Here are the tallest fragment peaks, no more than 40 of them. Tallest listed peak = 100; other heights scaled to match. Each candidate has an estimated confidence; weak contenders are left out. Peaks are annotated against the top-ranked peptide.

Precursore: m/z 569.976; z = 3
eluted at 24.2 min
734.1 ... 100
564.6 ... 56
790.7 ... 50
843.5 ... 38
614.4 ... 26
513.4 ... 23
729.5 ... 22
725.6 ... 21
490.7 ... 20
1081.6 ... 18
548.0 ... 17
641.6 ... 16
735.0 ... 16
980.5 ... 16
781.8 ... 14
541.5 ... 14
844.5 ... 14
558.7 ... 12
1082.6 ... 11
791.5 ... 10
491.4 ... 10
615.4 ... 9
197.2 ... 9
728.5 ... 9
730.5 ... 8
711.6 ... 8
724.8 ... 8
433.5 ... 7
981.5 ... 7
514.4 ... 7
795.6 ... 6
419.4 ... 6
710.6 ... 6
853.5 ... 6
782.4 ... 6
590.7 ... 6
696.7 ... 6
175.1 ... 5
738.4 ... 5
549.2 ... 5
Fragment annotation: y13(2+) (734.1), y14(2+) (790.7), y7 (843.5), y5 (614.4), y4 (513.4), y6 (729.5), y8(2+) or b9(2+) (490.7), y9 (1081.6), b10(2+) (548.0), y11(2+) (641.6), y8 (980.5), y9(2+) (541.5), y7+i (844.5), y9+i (1082.6), y5+i (615.4), b7 (728.5), y6+i (730.5), y13-H2O(2+) (724.8), b8(2+) (433.5), y8+i (981.5), y4+i (514.4), y10(2+) (590.7), y1 (175.1)
Ranked matches:
#1 KIGQTVTHNDTPQIR | very high, 99%
Molecular formula: C72H122N24O24
Backbone bonds with an ion: 11 of 14
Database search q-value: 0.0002
Neutral mass: 1706.906 Da

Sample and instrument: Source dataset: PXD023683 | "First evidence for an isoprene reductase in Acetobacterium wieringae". Sample conditions: organism: enrichment culture (Acetobacterium wieringae and Comamonas sp.); material: cells; medium: H2/bicarbonate minimal medium; treatment: isoprene; time: 10 days. Protein digestion was performed with trypsin. MS/MS on Orbitrap Fusion Lumos, fragmentation by HCD. MS2 resolution: low (0.5 m/z tolerance).